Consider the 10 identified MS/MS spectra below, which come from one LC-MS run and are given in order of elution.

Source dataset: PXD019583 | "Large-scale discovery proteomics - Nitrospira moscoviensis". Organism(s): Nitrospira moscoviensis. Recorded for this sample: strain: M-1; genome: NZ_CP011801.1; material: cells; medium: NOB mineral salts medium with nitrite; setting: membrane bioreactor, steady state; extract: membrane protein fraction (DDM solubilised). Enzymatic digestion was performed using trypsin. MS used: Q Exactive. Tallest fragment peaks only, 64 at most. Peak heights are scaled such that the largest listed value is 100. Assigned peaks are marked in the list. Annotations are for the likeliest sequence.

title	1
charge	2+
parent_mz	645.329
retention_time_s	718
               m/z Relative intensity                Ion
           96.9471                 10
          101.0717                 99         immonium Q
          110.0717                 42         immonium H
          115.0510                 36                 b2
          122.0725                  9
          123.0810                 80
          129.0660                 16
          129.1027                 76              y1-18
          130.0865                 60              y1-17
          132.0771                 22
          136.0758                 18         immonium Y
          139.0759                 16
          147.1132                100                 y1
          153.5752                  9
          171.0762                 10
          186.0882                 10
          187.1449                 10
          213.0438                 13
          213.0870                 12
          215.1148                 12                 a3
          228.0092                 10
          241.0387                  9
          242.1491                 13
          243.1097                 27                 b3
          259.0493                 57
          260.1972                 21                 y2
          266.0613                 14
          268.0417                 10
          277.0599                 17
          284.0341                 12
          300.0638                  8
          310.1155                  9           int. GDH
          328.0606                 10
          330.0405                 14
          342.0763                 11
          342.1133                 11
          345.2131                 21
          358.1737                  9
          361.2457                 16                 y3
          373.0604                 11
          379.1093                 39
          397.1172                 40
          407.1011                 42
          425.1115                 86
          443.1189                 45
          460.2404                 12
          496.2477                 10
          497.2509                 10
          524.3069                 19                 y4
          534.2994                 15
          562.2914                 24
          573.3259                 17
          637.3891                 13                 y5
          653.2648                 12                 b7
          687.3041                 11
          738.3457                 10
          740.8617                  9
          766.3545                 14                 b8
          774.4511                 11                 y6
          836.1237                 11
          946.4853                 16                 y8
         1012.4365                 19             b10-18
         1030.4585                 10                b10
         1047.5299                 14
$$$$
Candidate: GGQTGDHLYTIK (confidence 99%)
Modified residues: none | Elemental formula: C56H88N16O19 | Share of listed intensity explained: 43% | Protein: Chaperone protein DnaJ (dnaJ, A0A0K2GD60) | Taxon: Nitrospira moscoviensis | Order taken from the database: G5-D6

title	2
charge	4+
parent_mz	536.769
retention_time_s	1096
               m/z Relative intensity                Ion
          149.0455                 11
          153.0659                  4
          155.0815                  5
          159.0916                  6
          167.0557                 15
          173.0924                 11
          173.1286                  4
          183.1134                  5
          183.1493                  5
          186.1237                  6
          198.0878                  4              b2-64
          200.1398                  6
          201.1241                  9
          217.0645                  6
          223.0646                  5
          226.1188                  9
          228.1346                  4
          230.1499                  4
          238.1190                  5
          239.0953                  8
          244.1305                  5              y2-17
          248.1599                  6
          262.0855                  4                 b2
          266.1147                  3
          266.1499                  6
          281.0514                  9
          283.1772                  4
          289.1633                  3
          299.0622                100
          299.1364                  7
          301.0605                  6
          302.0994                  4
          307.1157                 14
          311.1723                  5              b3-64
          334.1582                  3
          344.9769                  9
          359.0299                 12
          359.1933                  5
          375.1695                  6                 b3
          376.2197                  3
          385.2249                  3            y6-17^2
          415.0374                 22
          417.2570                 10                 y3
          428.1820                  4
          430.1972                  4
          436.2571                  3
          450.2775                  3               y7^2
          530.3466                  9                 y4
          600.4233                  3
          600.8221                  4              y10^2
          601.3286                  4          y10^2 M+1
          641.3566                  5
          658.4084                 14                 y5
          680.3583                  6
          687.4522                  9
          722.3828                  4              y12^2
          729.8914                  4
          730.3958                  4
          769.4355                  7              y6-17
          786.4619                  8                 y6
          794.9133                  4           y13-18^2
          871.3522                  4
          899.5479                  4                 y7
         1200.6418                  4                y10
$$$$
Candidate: M[Oxidation]NIYYDKDADIQQIRNK (confidence 99%)
Modified residues: oxidation on M1 | Elemental formula: C92H146N26O31S | Share of listed intensity explained: 21% | Protein: Ketol-acid reductoisomerase (NADP(+)) (ilvC, A0A0K2G8M2) | Taxon: Nitrospira moscoviensis | Order taken from the database: M1-N2, D6-K7, D8-D10, R15-K17

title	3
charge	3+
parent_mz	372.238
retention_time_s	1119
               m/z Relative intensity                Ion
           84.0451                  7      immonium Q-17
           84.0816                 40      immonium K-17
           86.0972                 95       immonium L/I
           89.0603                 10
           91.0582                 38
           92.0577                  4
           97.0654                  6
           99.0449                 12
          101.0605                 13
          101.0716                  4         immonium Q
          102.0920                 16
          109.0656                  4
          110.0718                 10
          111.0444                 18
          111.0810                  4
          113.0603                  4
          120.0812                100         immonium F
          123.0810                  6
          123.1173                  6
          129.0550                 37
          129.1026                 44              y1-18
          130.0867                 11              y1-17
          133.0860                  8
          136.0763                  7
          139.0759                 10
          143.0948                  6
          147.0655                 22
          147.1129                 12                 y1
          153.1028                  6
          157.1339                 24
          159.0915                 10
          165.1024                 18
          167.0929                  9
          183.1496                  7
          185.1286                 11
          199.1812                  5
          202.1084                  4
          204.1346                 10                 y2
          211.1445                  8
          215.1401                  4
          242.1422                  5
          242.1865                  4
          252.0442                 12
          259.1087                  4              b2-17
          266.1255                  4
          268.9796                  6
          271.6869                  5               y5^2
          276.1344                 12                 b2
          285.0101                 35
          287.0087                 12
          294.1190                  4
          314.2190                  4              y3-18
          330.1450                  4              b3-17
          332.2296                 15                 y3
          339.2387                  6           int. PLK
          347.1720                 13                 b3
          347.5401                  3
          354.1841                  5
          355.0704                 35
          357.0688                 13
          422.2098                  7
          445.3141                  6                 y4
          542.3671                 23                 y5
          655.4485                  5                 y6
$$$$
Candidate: FQAILPLKGK (confidence 99%)
Modified residues: none | Elemental formula: C54H91N13O12 | Share of listed intensity explained: 46% | Protein: DNA gyrase subunit B (gyrB, A0A0K2G792) | Taxon: Nitrospira moscoviensis | Order taken from the database: F1-Q2

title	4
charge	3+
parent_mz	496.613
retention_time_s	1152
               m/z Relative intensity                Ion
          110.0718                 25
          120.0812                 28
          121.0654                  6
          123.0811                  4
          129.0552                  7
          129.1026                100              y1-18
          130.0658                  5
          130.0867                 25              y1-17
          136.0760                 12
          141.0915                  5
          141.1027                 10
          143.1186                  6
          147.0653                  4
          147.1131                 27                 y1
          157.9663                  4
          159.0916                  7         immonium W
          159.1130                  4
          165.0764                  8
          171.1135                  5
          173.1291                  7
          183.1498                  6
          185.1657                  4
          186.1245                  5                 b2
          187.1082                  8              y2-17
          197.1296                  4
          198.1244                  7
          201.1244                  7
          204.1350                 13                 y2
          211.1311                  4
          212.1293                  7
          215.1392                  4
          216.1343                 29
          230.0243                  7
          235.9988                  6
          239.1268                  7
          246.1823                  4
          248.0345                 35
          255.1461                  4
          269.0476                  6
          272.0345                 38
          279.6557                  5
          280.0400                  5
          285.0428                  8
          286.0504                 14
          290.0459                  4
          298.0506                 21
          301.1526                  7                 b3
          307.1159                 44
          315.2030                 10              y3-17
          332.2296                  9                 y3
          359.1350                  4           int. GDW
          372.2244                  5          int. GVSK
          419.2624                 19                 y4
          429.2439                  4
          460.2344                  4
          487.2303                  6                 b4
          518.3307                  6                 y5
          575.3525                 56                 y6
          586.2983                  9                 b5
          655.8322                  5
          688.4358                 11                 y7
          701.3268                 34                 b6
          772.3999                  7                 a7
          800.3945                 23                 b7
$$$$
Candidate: KGDWVDVIGVSKGK (confidence 99%)
Modified residues: none | Elemental formula: C67H110N18O20 | Share of listed intensity explained: 48% | Protein: Large ribosomal subunit protein uL3 (rplC, A0A0K2G9U3) | Taxon: Nitrospira moscoviensis | Order taken from the database: K1-G2

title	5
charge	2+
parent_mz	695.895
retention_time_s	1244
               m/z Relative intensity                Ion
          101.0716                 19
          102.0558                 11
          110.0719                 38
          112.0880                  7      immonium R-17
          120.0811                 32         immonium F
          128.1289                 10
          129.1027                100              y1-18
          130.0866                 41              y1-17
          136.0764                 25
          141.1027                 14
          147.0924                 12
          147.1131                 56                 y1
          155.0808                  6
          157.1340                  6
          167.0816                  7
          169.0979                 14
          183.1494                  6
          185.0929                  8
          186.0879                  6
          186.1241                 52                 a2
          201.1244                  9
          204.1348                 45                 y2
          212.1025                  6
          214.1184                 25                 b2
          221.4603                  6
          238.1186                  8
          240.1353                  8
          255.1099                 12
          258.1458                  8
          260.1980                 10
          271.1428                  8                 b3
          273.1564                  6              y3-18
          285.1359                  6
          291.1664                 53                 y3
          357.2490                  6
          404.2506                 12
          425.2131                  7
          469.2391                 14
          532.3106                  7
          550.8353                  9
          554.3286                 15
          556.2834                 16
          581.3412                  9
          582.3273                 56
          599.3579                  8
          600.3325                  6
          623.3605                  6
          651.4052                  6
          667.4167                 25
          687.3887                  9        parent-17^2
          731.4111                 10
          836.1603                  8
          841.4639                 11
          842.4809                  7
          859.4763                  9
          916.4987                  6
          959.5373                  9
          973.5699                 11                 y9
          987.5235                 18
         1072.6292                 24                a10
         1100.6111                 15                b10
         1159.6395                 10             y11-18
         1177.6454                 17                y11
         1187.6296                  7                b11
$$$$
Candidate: NVGFTNVLRVSGK (confidence 95%)
Modified residues: none | Elemental formula: C61H103N19O18 | Share of listed intensity explained: 49% | Protein: Glycerol-3-phosphate acyltransferase (plsY, A0A0K2GFR7) | Taxon: Nitrospira moscoviensis | Order taken from the database: N1-V2, T5-V10

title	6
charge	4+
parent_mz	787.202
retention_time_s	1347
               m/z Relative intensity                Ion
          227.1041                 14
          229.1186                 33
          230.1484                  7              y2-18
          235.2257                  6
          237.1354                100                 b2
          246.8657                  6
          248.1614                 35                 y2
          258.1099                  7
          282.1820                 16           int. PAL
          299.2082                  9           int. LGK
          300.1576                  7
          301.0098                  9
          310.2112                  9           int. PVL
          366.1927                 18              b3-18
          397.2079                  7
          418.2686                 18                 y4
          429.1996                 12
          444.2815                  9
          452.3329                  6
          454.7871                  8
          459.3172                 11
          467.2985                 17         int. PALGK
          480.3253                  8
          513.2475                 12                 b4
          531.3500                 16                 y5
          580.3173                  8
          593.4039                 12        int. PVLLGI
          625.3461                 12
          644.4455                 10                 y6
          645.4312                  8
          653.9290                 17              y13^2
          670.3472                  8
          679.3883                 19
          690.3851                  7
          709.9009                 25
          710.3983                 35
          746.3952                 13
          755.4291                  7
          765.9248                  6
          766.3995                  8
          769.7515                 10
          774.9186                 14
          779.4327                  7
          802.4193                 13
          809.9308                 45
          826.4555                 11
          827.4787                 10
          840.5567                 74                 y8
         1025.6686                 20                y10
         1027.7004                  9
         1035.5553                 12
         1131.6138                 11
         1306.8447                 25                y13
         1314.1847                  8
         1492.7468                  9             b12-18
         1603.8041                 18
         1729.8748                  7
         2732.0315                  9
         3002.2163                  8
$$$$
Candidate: HVFEKENERVLESGGKPALGKPVLLGITK (confidence 90%)
Modified residues: none | Elemental formula: C142H237N39O41 | Share of listed intensity explained: 46% | Protein: DNA-directed RNA polymerase subunit beta' (rpoC, A0A0K2G9J9) | Taxon: Nitrospira moscoviensis | Order taken from the database: H1-V2, F3-E4, K5-K16, P17-L19, G20-K21, P22-V23, G26-I27, T28-K29

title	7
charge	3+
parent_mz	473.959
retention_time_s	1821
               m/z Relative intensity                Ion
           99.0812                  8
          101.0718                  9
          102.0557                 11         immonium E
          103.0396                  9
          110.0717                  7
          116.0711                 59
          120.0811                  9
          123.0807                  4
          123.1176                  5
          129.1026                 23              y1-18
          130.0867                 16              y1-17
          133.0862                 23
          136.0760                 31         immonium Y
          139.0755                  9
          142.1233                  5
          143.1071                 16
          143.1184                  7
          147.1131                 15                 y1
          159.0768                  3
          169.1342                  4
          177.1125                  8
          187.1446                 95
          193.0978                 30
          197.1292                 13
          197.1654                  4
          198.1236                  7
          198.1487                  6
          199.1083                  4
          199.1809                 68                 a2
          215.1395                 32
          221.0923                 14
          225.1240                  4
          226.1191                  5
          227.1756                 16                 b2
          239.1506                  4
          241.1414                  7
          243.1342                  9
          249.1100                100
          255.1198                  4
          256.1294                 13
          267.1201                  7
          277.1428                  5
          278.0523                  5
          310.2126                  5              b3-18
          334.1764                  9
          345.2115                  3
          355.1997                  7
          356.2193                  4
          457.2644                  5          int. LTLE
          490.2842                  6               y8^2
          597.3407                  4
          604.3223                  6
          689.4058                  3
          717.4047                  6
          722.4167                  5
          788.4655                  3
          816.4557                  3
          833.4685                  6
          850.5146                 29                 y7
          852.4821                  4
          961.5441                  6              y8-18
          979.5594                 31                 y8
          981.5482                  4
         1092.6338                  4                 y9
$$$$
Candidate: LLTLEGTLRYLK (confidence 90%)
Modified residues: none | Elemental formula: C66H114N16O18 | Share of listed intensity explained: 30% | Protein: Methylated-DNA--protein-cysteine methyltransferase (ogt, A0A0K2GK77) | Taxon: Nitrospira moscoviensis | Order taken from the database: G6-L11

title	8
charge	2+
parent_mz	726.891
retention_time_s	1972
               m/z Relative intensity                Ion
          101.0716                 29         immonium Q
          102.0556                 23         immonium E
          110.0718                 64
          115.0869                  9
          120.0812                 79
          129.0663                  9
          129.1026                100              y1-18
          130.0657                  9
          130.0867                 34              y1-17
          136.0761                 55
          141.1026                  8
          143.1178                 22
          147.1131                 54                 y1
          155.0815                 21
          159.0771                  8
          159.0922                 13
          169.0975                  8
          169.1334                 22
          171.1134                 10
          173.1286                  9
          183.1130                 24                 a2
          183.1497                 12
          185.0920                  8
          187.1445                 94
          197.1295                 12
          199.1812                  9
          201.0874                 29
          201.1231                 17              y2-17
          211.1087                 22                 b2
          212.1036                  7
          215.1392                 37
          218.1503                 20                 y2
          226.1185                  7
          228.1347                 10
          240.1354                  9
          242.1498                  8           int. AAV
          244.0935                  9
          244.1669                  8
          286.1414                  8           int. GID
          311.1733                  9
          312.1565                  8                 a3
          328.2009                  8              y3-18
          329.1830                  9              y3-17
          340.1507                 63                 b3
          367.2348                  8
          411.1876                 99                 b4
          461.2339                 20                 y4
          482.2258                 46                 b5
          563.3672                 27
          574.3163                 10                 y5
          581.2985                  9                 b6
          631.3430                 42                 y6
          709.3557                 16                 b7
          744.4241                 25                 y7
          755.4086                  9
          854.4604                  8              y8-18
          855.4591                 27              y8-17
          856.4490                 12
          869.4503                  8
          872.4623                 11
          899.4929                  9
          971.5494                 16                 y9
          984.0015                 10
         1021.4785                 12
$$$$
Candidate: [Gln->pyro-Glu]-QVEAAVQLGIDQAK (confidence 99%)
Modified residues: cyclisation to pyroglutamate on the N-terminus | Elemental formula: C63H105N17O22 | Share of listed intensity explained: 51% | Protein: HigA2-like helix-turn-helix domain-containing protein (NITMOv2_4364, A0A0K2GIG5) | Taxon: Nitrospira moscoviensis | Order taken from the database: Q1-V2, D11-Q12

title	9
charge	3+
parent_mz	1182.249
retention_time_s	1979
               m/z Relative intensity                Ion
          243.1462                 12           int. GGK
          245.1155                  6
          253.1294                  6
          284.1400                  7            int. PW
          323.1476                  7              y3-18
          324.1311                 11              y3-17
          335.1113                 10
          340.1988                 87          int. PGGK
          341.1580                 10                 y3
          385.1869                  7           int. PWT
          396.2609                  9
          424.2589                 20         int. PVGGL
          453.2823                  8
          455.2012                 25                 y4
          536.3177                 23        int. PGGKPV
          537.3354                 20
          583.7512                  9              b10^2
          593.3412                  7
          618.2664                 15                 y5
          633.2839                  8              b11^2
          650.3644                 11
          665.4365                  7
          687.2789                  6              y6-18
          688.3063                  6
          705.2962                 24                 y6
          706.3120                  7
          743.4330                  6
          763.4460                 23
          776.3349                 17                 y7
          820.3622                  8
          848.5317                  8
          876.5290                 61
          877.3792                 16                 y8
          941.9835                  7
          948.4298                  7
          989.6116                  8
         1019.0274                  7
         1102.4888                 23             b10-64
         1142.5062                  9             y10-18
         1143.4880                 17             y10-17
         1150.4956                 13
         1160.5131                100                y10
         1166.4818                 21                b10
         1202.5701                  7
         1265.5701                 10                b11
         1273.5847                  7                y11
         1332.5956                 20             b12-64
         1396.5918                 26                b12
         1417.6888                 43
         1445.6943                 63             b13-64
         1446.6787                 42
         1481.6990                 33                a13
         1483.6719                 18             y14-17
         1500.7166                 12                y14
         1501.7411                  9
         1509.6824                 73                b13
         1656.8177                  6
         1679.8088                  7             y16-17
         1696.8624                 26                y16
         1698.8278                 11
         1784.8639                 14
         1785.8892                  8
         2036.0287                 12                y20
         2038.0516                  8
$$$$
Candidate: GADNVRM[Oxidation]QYDVMIPGGKPVGGLIPWTASYNQGH (confidence 90%)
Modified residues: oxidation on M7 | Elemental formula: C156H238N44O47S2 | Share of listed intensity explained: 66% | Protein: Uncharacterized protein (NITMOv2_4475, A0A0K2GIZ3) | Taxon: Nitrospira moscoviensis | Order taken from the database: G1-D10, P14-K17, P18-V19, G20-L22, P24-W25, Q31-H33

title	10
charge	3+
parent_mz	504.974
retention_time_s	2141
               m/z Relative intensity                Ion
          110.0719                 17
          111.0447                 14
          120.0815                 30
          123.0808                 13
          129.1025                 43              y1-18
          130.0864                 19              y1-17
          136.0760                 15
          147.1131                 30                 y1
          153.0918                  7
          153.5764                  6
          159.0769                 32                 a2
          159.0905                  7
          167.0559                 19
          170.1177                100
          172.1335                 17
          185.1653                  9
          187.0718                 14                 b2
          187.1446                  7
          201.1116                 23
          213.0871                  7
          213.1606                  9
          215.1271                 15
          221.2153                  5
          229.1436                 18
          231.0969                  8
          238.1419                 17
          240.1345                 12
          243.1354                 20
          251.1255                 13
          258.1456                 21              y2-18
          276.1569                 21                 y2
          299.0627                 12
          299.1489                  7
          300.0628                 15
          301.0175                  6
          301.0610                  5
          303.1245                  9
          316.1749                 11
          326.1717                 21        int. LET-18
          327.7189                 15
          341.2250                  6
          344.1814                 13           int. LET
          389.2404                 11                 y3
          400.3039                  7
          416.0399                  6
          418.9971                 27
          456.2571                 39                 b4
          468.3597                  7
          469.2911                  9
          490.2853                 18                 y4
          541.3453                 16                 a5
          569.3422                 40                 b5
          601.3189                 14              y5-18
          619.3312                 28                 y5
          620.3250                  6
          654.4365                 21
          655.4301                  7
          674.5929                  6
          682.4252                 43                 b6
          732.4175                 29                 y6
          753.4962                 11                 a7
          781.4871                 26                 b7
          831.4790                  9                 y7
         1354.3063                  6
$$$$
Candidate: DALRLIVLETLEK (confidence 99%)
Modified residues: none | Elemental formula: C68H121N17O21 | Share of listed intensity explained: 46% | Protein: HEAT repeat domain-containing protein (NITMOv2_4500, A0A0K2GJ22) | Taxon: Nitrospira moscoviensis | Order taken from the database: D1-A2, L3-R4